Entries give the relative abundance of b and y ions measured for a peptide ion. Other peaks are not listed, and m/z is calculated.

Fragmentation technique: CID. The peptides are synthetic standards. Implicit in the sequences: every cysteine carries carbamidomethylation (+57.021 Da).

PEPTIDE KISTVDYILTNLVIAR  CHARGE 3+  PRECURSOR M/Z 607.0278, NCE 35
175.119 2 y1
242.186 2 b2
246.156 16 y2
265.171 1 b5(2+)
286.200 1 y5(2+)
322.684 1 b6(2+)
329.218 3 b3
343.221 3 y6(2+)
359.240 60 y3
393.745 10 y7(2+)
404.216 3 b7(2+)
430.266 1 b4
450.287 17 y8(2+)
458.309 100 y4
460.758 15 b8(2+)
506.829 5 y9(2+)
517.300 21 b9(2+)
529.334 7 b5
567.824 22 b10(2+)
571.393 31 y5
588.361 23 y10(2+)
624.845 16 b11(2+)
644.361 8 b6
681.387 93 b12(2+)
685.436 38 y6
695.409 3 y12(2+)
730.922 57 b13(2+)
745.932 1 y13(2+)
786.483 42 y7
787.464 50 b14(2+)
789.448 3 y14(2+)
807.425 24 b7
822.982 19 b15(2+)
899.567 20 y8
920.509 33 b8
1012.651 1 y9
1033.593 12 b9
1134.641 3 b10
1175.715 1 y10
1248.683 4 b11
1290.742 1 y11
1361.767 1 b12
1460.836 1 b13

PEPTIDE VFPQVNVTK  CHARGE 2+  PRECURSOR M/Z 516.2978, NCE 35
147.113 1 y1
231.140 1 y4(2+)
247.144 10 b2
248.160 1 y2
344.197 1 b3
347.229 1 y3
393.229 100 y7(2+)
461.272 1 y4
466.764 2 y8(2+)
472.255 1 b4
560.340 1 y5
571.324 1 b5
685.367 1 b6
688.399 1 y6
784.435 1 b7
785.452 40 y7
885.483 1 b8
932.520 1 y8

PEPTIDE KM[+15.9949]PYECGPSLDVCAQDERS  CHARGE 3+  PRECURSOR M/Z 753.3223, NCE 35
262.151 9 y2
276.138 7 b2
317.643 5 y5(2+)
333.152 3 b5(2+)
353.162 17 y6(2+)
373.190 13 b3
391.194 16 y3
413.167 4 b6(2+)
433.177 16 y7(2+)
490.204 16 b8(2+)
506.221 36 y4
533.720 18 b9(2+)
536.254 18 b4
540.225 21 y9(2+)
590.262 22 b10(2+)
596.767 20 y10(2+)
634.279 50 y5
640.283 50 y11(2+)
647.776 46 b11(2+)
665.296 66 b5
688.809 68 y12(2+)
697.310 100 b12(2+)
705.316 52 y6
717.320 59 y13(2+)
777.325 32 b13(2+)
797.335 12 y14(2+)
812.844 28 b14(2+)
825.327 19 b6
861.857 15 y15(2+)
865.347 87 y7
876.873 36 b15(2+)
882.348 15 b7
934.387 29 b16(2+)
964.415 30 y8
979.401 14 b8
991.915 30 y17(2+)
998.908 24 b17(2+)
1065.432 32 y18(2+)
1066.433 35 b9
1079.442 29 y9
1179.517 8 b10
1192.526 7 y10
1279.558 9 y11
1294.544 4 b11
1376.611 7 y12
1393.613 3 b12
1593.663 1 y14

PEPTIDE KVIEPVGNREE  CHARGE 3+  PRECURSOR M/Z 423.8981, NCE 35
148.060 2 y1
171.131 1 b3(2+)
217.106 1 y3(2+)
228.171 1 b2
235.652 1 b4(2+)
274.127 2 y4(2+)
277.103 1 y2
333.713 38 b6(2+)
341.255 3 b3
352.172 1 y6(2+)
362.224 10 b7(2+)
400.698 15 y7(2+)
433.204 4 y3
465.220 2 y8(2+)
470.297 27 b4
521.762 1 y9(2+)
547.247 13 y4
561.817 12 b10(2+)
567.350 66 b5
571.296 2 y10(2+)
604.269 100 y5
666.419 16 b6
703.337 3 y6
723.440 1 b7
800.390 1 y7
837.483 1 b8
929.432 1 y8
993.584 1 b9

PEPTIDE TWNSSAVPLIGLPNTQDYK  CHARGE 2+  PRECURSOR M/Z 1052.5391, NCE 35
310.176 1 y2
402.177 1 b3
425.203 1 y3
489.209 1 b4
518.259 1 y9(2+)
553.262 1 y4
574.801 1 y10(2+)
576.241 1 b5
631.343 1 y11(2+)
647.278 2 b6
654.309 1 y5
679.869 1 y12(2+)
729.404 12 y13(2+)
746.347 12 b7
768.352 1 y6
808.438 1 y15(2+)
843.400 1 b8
851.954 1 y16(2+)
865.405 26 y7
908.976 2 y17(2+)
956.484 4 b9
978.489 4 y8
1035.510 34 y9
1069.568 8 b10
1126.589 2 b11
1148.595 8 y10
1239.673 12 b12
1261.679 1 y11
1336.726 1 b13
1358.731 100 y12
1450.769 1 b14
1457.800 8 y13
1528.837 2 y14
1551.817 1 b15
1615.869 1 y15
1679.875 1 b16
1702.901 1 y16
1794.902 1 b17
1816.944 1 y17
1957.965 1 b18

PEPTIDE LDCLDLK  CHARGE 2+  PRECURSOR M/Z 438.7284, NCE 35
147.113 4 y1
229.118 27 b2
260.197 73 y2
324.673 6 y5(2+)
375.224 10 y3
382.186 2 y6(2+)
389.149 18 b3
488.308 14 y4
502.233 5 b4
617.260 72 b5
648.339 100 y5
730.344 5 b6
763.365 35 y6